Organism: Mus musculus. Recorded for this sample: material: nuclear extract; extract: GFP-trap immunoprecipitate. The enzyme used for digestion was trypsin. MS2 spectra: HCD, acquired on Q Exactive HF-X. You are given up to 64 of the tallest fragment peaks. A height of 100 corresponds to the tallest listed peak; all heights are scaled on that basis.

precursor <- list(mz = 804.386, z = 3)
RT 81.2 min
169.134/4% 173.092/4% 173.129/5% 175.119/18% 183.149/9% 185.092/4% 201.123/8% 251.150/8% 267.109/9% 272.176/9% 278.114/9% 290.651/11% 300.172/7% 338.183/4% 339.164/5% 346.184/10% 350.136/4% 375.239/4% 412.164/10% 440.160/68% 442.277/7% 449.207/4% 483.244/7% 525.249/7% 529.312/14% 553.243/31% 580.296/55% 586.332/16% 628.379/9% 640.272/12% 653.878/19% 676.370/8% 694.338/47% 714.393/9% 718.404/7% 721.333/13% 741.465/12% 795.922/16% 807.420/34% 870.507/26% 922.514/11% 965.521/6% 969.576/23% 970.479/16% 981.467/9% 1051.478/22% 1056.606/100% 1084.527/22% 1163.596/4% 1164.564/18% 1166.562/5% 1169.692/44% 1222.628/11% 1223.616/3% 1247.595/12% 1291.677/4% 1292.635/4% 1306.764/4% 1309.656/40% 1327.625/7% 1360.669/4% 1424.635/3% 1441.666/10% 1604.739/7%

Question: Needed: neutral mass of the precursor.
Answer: 2410.136 Da, where the mass equals 3 times (m/z − 1.00728).

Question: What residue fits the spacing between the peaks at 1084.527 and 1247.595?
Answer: Difference 163.068, in line with tyrosine (Y) (residue mass 163.063).

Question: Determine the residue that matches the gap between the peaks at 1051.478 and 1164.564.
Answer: The interval measures 113.086 and matches leucine or isoleucine (L/I), residue mass 113.084.

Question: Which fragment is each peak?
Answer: 175.12 y1+ | 290.65 y5++ | 339.16 y6-NH3++ | 346.18 y3+ | 350.14 internal FSD | 375.24 b3+ | 449.21 internal VFSD | 483.24 y4+ | 580.30 y5+ | 676.37 b6+ | 694.34 y6+ | 721.33 b12++ | 970.48 y8+ | 1051.48 b9+ | 1084.53 y9+ | 1164.56 b10+ | 1247.60 y10+ | 1327.63 b11+ | 1360.67 y11+ | 1424.64 b12-NH3+ | 1441.67 b12+ | 1604.74 b13+

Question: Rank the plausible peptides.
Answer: KVFSDVMEDLYNYINPHNGR [99%]

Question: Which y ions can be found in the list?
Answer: y1, y3, y4, y5, y6, y8, y9, y10 and y11.

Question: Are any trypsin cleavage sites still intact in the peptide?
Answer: Missed after K1; count 1.

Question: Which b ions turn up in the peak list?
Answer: b3, b6, b9, b10, b11, b12 and b13.